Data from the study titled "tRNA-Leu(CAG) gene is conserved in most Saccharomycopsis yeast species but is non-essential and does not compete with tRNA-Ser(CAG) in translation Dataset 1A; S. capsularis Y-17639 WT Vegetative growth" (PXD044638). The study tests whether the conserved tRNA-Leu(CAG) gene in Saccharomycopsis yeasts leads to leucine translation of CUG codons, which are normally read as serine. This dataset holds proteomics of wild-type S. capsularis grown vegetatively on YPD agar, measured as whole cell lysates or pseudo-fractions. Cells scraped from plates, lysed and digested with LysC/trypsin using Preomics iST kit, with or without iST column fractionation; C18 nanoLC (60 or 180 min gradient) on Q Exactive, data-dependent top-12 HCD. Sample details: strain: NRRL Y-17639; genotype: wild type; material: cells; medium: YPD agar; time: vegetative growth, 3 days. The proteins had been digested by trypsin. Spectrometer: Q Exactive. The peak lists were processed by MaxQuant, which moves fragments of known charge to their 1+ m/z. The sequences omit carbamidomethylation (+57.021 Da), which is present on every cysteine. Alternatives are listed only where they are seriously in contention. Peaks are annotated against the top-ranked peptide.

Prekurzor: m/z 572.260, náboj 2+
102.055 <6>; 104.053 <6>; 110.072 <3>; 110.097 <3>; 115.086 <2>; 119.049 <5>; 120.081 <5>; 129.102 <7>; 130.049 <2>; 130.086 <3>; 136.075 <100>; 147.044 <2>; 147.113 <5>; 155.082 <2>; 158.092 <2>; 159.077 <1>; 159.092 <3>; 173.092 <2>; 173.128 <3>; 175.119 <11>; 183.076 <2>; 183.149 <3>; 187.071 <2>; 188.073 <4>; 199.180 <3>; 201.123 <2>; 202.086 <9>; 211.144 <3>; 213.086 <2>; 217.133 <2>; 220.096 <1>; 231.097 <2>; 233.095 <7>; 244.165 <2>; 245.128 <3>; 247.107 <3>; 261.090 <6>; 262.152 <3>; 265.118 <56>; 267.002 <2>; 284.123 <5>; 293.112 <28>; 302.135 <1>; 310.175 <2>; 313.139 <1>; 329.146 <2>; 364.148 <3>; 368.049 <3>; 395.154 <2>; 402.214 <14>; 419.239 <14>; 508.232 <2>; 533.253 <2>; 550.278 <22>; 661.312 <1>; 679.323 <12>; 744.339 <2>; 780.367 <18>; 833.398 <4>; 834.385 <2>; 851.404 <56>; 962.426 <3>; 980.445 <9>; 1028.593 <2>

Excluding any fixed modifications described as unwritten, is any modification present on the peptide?
The answer is no.

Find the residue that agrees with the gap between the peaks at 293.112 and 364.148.
The residue mass of alanine (A) is 71.037, which matches the gap of 71.036.

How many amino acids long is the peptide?
Residue count: 9.

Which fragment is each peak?
mz,ion
102.055,E immonium
104.053,M immonium
120.081,F immonium
136.075,Y immonium
155.082,internal AT-18
158.092,y1-17
173.092,internal AT
175.119,y1
213.086,internal TE-18
217.133,internal PF-28
231.097,internal TE
233.095,internal EM-28
245.128,internal PF
261.090,internal EM
265.118,a2
284.123,internal EAT-18
293.112,b2
302.135,internal EAT
364.148,b3
402.214,y3-17
419.239,y3
533.253,y4-17
550.278,y4
661.312,y5-18
679.323,y5
780.367,y6
833.398,y7-18
834.385,y7-17
851.404,y7
980.445,y8

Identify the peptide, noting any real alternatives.
YEATEMPFR
How sure: 0.99

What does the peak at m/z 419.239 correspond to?
You are looking at y3 at m/z 419.239, which corresponds to the last 3 residues (PFR), charge 1+.

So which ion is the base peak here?
Ion: Y immonium. m/z: 136.075. Corresponds to the immonium ion of tyrosine.

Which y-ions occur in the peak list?
y1, y3, y4, y5, y6, y7 and y8.